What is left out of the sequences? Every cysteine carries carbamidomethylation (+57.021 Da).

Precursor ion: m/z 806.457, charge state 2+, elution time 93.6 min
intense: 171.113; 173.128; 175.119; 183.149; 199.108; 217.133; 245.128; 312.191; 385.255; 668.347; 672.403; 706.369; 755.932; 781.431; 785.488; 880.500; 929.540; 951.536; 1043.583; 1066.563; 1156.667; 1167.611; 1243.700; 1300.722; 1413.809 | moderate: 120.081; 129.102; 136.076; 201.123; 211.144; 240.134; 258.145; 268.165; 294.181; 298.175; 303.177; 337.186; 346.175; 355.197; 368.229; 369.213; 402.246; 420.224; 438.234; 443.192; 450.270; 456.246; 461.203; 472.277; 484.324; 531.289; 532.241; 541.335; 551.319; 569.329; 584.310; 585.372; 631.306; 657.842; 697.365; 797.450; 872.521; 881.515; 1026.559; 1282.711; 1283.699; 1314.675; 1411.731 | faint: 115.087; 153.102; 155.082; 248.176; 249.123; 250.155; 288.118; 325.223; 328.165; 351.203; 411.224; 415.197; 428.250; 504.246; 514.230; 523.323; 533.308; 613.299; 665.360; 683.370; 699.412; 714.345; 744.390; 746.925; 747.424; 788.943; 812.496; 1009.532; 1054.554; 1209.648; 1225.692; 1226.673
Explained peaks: 1300.722 y13, 1043.583 y10, 385.255 y3, 929.540 y9, 199.108 b2, 171.113 a2, 1156.667 y11, 672.403 y6, 1243.700 y12, 183.149 int. PI-28, 175.119 y1, 1413.809 y14, 755.932 y15^2+, 785.488 y7, 312.191 b3, 211.144 int. PI, 369.213 b4, 872.521 y8, 368.229 y3-17, 438.234 b5-18, 268.165 int. PIG, 585.372 y5, 484.324 y4, 551.319 b6-18, 294.181 b3-18, 797.450 precursor-18^2+, 456.246 b5, 1283.699 y13-17, 355.197 int. PIGS, 541.335 a6, 1026.559 y10-17, 258.145 int. IGS, 240.134 int. IGS-18, 1282.711 y13-18, 569.329 b6, 683.370 b7, 1009.532 b11-18, 747.424 y15-17^2+, 351.203 b4-18, 665.360 b7-18, 428.250 y8-17^2+, 1225.692 y12-18, 1226.673 y12-17, 1209.648 b13-18, 746.925 y15-18^2+
Peptide: TPIGSLNGSLSTVPLR
Chance of being right: 99%
Runners-up: none
PTMs: none
Molecular formula: C70H122N20O23
Matched intensity: 57%
Bonds covered: 14 of 15
Taxon: Dicentrarchus labrax
Neutral mass: 1610.899 Da
Residues whose order the peaks leave open: P14-L15
Likely interfering peptide: SLPFTDAVIHEVQR, 2+, precursor 806.43. Ions: 201.123 b2, 298.175 b3, 303.177 y2, 402.246 y3, 531.289 y4, 668.347 y5, 781.431 y6, 880.500 y7, 951.536 y8, 1066.563 y9, 1167.611 y10, 1314.675 y11, 1411.731 y12

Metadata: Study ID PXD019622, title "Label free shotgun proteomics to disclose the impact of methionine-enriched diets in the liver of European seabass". Species of origin: Dicentrarchus labrax. Sample details: material: liver; time: 85 days of feeding. enzyme=trypsin. Acquisition was done on Q Exactive.